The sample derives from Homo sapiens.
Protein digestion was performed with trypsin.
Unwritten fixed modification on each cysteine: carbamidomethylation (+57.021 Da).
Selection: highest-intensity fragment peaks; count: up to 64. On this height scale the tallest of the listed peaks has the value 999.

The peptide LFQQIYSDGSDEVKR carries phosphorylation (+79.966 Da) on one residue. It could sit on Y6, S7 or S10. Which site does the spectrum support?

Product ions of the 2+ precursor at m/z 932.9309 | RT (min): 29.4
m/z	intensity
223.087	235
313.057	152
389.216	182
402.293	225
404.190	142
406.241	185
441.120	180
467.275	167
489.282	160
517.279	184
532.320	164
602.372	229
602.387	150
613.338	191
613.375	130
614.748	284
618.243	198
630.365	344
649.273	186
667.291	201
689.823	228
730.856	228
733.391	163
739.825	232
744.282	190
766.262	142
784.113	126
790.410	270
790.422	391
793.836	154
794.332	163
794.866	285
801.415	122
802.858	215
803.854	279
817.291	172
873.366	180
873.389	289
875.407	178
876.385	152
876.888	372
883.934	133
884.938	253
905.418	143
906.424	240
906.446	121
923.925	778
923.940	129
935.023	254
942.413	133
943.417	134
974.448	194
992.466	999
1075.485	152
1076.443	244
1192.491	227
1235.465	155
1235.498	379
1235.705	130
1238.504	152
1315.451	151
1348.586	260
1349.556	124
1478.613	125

Agreement with b6 at 873.389 and y9 at 992.466 is found for Y6 but not for S7. Ion evidence (y7 at 790.410, b6 at 873.389 and y9 at 992.466) fits Y6, not S10. The site is Y6, that is, LFQQIY[Phospho]SDGSDEVKR.

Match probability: 99%
Ion assignments: 992.466 [y9]; 923.925 [parent-H2O++]; 1235.498 [y10]; 630.365 [b5]; 873.389 [b6]; 790.410 [y7]; 1348.586 [y11]; 602.372 [a5]; 802.858 [y13++]; 618.243 [y10++]; 974.448 [y9-H2O]; 613.338 [b5-NH3]; 517.279 [b4]; 389.216 [b3]; 733.391 [y6]; 794.332 [y13-NH3++]; 489.282 [a4]; 793.836 [y13-H2O++]; 876.385 [y14++]; 905.418 [y8]; 943.417 [b7-H2O iso1]; 883.934 [parent-H3PO4++]; 942.413 [b7-H2O]